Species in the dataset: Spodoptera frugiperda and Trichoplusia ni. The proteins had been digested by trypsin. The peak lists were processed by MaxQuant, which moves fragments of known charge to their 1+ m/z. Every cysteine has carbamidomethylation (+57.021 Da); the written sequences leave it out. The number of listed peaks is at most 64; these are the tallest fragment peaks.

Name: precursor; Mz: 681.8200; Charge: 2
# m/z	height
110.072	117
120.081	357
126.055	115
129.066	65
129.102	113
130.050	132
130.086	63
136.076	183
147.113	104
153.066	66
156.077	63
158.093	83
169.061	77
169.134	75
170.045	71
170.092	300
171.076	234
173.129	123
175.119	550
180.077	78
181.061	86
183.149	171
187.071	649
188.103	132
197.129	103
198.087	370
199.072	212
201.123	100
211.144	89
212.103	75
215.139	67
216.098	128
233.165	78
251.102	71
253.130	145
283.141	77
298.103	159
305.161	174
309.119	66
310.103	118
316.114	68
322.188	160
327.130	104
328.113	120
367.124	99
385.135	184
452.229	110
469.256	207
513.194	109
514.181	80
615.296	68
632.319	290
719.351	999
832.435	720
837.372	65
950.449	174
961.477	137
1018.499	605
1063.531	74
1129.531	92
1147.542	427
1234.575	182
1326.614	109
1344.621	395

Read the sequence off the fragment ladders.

The precursor's neutral mass is 1361.625 Da, given m/z 681.8200 and charge 2+.

y ladder, read from the C-terminal end, beginning with water plus a proton (19.018):
y1 175.119: +156.101 = R
y2 322.188: +147.069 = F
y3 469.256: +147.068 = F
y4 632.319: +163.063 = Y
y5 719.351: +87.032 = S
y6 832.435: +113.084 = L/I
y7 961.477: +129.042 = E
y8 1018.499: +57.022 = G
y9 1147.542: +129.043 = E
y10 1234.575: +87.033 = S
Remaining mass between the last y ion and MH+: 128.06 = Q

The matched sequence, QSEGEISYFFR, has a theoretical mass of 1361.625 Da. Telling L from I takes more than these masses.

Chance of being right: 99%
Peak annotations: 719.351 = y5, 832.435 = y6, 187.071 = internal EG, 1018.499 = y8, 175.119 = y1, 1147.542 = y9, 198.087 = b2-H2O, 120.081 = imm F, 632.319 = y4, 199.072 = b2-NH3, 469.256 = y3, 385.135 = b4-NH3, 136.076 = imm Y, 1234.575 = y10, 305.161 = y2-NH3, 322.188 = y2, 298.103 = internal EGE-H2O, 961.477 = y7, 188.103 = a2, 216.098 = b2, 173.129 = internal IS-CO, 328.113 = b3-NH3, 452.229 = y3-NH3, 513.194 = b5-H2O, 327.130 = b3-H2O, 201.123 = internal IS, 1129.531 = y9-H2O, 158.093 = y1-NH3, 514.181 = b5-NH3, 169.061 = internal EG-H2O, 251.102 = internal SY, 615.296 = y4-NH3, 316.114 = internal EGE